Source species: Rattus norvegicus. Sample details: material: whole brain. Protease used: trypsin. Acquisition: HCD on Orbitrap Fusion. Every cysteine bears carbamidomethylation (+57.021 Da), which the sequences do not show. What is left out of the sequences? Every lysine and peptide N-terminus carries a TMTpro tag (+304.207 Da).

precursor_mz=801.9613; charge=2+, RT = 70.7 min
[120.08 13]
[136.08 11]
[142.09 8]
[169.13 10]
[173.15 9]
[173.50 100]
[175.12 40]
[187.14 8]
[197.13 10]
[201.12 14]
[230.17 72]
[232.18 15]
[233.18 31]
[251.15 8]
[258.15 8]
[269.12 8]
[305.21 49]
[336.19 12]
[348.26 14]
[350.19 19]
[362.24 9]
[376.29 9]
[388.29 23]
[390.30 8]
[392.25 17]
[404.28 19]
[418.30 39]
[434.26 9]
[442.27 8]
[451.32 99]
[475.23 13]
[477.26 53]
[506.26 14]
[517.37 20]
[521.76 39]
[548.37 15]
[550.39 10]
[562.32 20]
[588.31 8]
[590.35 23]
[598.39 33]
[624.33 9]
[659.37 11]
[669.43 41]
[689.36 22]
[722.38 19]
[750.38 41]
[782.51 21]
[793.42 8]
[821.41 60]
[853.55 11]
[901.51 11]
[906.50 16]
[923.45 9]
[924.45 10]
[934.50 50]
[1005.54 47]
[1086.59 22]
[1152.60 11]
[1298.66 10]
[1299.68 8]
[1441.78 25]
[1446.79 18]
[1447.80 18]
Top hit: GDLCALAFK [0.99]
Mods: only the fixed ones; Theoretical neutral mass: 1601.9096 Da; Backbone bonds with an ion: 8 of 8; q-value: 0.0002; Protein: Ribosome-releasing factor 2, mitochondrial (Gfm2, Q5BJP6); Position in protein: 365-373; Protein's organism: Rattus norvegicus; Precursor neutral mass: 1601.908 Da; Order not shown by the fragments: none
Ion assignments: 120.08 imm(F), 305.21 tag ion, 362.24 b1, 451.32 y1, 477.26 b2, 590.35 b3, 598.39 y2, 669.43 y3, 722.38 a4, 750.38 b4, 782.51 y4, 793.42 a5, 821.41 b5, 853.55 y5, 906.50 a6, 934.50 b6, 1005.54 b7, 1152.60 b8